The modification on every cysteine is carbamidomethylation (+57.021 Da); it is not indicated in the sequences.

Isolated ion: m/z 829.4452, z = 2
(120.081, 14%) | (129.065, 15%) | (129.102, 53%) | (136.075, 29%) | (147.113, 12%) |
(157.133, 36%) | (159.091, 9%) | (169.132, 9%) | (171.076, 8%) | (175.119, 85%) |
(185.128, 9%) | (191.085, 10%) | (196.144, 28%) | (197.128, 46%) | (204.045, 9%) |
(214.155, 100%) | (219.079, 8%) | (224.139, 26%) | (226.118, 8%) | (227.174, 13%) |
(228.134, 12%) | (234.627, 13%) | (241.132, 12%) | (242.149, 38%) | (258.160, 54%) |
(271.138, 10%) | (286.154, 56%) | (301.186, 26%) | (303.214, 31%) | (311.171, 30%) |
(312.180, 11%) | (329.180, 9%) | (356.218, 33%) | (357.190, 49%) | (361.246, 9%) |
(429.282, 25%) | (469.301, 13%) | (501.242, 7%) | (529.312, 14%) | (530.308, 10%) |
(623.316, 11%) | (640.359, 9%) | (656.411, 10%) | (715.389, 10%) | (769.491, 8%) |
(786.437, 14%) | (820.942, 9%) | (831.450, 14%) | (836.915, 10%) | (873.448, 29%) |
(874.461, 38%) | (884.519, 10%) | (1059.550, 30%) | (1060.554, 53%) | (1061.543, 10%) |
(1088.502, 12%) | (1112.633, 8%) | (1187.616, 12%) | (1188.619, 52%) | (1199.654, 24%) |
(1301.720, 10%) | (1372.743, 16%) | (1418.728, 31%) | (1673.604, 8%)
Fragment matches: {"175.119": "y1+ +R", "303.214": "y2+ +K", "529.312": "y4+ +PE", "715.389": "y5+ +W", "786.437": "y6+ +A", "873.448": "y7+ +S", "1059.550": "y9+ +SV", "1187.616": "y10+ +Q", "286.154": "b2+ +WV", "357.190": "b3+ +A", "258.160": "a2+", "311.171": "internal-IQS-H2O", "329.180": "internal-IQS", "159.091": "immonium W", "1060.554": "y9+ M+1", "1188.619": "y10+ M+1"}
Possible sequences:
- WVAIQSVSAWPEKR isolated at M+1: 60%
- WVAIQ[Deamidated]SVSAWPEKR: 30%
Protein: Cytosolic non-specific dipeptidase (CNDP2, Q96KP4)
Position in protein: 25-38
Species: Homo sapiens
Neutral mass: 1656.876 Da (M+1 peak)

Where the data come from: The material is from Homo sapiens. Sample conditions: material: lung tissue; clinical group: lung squamous cell carcinoma tumor; method: label-free LC-MS/MS, Q Exactive, basic reversed-phase fractionation; fraction: bRPLC fraction 12. The peptides result from digestion with trypsin. The fragments were produced by HCD.